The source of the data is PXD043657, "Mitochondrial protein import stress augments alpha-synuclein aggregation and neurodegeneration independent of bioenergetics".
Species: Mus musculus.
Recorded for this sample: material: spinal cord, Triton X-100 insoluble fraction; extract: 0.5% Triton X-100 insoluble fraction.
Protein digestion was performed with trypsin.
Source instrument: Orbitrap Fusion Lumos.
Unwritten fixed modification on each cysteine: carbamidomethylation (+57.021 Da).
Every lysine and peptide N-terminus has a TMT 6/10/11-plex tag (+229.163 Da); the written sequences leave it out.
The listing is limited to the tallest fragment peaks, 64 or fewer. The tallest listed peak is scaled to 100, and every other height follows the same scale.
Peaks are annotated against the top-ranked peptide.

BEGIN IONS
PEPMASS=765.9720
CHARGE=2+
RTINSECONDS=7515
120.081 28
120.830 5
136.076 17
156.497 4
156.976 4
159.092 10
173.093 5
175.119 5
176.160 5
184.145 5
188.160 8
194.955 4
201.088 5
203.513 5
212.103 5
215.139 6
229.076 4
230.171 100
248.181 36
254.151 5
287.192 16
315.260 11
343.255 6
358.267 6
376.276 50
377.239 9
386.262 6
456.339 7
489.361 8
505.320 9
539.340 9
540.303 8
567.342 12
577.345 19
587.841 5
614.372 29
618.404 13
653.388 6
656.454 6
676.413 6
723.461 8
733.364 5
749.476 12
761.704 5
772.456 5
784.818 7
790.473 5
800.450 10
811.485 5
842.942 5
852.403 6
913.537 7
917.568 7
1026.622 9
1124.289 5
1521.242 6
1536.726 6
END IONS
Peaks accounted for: 159.092 (immonium W), 230.171 (cleaved tag), 287.192 (b1), 358.267 (a2), 376.276 (y1), 386.262 (b2), 505.320 (y2), 614.372 (b4), 618.404 (y3), 772.456 (a5), 800.450 (b5), 913.537 (b6), 917.568 (y5), 1026.622 (b7)
Assignment: GVLDWLIEK
Conf.: confident
Theoretical neutral mass: 1529.9223 Da; Matched intensity: 45%; Backbone bonds with an ion: 7 of 8; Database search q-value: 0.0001; Taxon: Mus musculus; Order not fixed by the main ion series: L3-D4